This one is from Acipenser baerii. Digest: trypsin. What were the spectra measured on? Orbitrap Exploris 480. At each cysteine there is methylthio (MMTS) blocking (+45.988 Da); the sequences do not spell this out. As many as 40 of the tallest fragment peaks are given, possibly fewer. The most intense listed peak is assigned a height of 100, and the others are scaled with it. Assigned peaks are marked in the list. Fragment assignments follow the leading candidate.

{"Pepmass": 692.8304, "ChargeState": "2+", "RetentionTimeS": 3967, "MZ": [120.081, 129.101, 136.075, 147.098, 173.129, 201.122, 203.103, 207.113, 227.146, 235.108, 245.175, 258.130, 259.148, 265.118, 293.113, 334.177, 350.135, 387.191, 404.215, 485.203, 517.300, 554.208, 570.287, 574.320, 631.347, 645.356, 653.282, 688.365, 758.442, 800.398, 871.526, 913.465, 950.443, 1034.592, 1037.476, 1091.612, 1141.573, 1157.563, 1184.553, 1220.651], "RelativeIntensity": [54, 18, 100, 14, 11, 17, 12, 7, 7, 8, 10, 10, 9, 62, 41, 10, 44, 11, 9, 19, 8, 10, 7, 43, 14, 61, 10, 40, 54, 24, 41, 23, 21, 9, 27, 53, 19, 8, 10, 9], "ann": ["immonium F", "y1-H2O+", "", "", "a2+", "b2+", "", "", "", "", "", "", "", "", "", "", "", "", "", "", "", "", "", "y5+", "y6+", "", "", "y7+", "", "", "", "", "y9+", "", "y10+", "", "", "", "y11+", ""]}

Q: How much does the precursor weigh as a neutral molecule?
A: Take the m/z, subtract 1.00728, multiply what remains by 2, and you get 1383.646 Da.

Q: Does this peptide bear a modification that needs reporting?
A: Modifications to report: none.

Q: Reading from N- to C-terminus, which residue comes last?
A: It is lysine (K).

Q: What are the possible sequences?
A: LSFSCLGGVDNVK (0.99)
Likely also present: YEGYLLAGLQEK (2+), giving 293.113 b2+, 350.135 b3+, 404.215 y3+, 517.300 y4+, 645.356 y6+, 758.442 y7+, 871.526 y8+, 1034.592 y9+, 1091.612 y10+, 1220.651 y11+